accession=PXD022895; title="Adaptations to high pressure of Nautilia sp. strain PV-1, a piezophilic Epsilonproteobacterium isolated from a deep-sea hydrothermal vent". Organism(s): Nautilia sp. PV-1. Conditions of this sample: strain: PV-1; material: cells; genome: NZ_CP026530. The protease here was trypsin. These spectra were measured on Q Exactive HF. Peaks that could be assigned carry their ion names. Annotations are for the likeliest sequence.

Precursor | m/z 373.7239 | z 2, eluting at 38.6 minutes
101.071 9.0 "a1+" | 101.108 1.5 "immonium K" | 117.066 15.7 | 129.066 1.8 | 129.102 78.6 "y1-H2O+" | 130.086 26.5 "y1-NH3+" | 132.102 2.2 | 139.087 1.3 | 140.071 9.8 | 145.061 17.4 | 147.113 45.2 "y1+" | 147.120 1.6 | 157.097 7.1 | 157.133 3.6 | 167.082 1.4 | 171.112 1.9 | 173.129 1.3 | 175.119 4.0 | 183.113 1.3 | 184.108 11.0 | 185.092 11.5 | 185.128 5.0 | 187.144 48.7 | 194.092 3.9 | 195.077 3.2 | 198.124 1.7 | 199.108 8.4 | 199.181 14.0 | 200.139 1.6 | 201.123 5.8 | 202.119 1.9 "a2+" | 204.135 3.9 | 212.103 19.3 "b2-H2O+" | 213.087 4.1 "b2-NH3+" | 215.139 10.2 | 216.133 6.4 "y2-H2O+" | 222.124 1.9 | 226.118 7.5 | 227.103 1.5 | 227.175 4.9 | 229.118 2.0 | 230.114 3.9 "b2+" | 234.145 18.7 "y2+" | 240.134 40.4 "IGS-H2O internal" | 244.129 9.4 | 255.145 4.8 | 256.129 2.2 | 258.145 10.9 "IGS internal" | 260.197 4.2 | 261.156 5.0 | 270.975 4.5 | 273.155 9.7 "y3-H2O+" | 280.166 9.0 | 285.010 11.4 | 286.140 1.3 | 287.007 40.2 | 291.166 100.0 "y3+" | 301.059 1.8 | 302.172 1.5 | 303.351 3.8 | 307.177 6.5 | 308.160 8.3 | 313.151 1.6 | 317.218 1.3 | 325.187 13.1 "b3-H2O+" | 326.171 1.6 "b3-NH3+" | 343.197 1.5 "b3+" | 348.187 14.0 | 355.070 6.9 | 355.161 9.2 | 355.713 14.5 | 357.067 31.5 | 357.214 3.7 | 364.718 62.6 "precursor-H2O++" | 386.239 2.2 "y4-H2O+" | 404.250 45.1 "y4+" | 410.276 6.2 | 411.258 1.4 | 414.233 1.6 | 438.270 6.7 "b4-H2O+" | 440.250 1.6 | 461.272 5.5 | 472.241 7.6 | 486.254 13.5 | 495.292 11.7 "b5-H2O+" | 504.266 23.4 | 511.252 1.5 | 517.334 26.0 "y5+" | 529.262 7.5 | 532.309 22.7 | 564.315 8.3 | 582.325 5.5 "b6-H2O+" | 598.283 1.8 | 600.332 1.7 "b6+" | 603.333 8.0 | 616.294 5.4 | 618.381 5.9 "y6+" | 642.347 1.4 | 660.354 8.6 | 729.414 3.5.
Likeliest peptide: QTLIGSK
Confidence: 99%
Close rivals: none in contention
Chemical formula: C32H59N9O11; Monoisotopic mass: 745.4334 Da; Precursor mass error: -0.2 ppm; Backbone bonds with an ion: 6 of 6; Neutral mass: 745.433 Da; Residues whose order the peaks leave open: none